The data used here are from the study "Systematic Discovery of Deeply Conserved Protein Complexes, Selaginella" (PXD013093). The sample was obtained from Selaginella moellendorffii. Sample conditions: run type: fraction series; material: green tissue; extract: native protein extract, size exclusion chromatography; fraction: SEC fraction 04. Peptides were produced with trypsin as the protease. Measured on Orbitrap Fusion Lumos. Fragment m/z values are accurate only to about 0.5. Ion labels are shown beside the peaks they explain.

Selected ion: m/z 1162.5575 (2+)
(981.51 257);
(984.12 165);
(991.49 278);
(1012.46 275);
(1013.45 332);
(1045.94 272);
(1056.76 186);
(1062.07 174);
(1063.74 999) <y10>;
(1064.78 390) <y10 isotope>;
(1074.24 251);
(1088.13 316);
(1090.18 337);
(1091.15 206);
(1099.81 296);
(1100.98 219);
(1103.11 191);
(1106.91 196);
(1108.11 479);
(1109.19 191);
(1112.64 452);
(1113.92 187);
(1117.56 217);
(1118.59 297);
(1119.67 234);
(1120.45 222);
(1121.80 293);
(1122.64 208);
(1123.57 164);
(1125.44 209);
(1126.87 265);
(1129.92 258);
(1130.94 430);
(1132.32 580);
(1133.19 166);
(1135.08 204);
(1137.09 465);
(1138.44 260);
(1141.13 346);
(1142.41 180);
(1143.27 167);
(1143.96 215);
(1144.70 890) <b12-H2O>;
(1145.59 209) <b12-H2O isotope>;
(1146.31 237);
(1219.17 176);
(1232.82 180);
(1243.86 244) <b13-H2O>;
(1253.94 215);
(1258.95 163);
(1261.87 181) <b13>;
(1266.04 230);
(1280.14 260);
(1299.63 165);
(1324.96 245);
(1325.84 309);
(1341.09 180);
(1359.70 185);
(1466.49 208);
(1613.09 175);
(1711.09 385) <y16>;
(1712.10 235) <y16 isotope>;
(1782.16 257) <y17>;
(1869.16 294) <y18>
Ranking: {"AVATISAGNDDFVGNM[Oxidation]IADAIDK": "90%"}
Mods: oxidation on M16
Formula: C98H158N26O37S
Calculated mass: 2323.1002 Da
Share of listed intensity explained: 23%
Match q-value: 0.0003
Protein match: RuBisCO large subunit-binding protein subunit alpha, chloroplastic (SELMODRAFT_104038, D8RRA0)
Protein's organism: Selaginella moellendorffii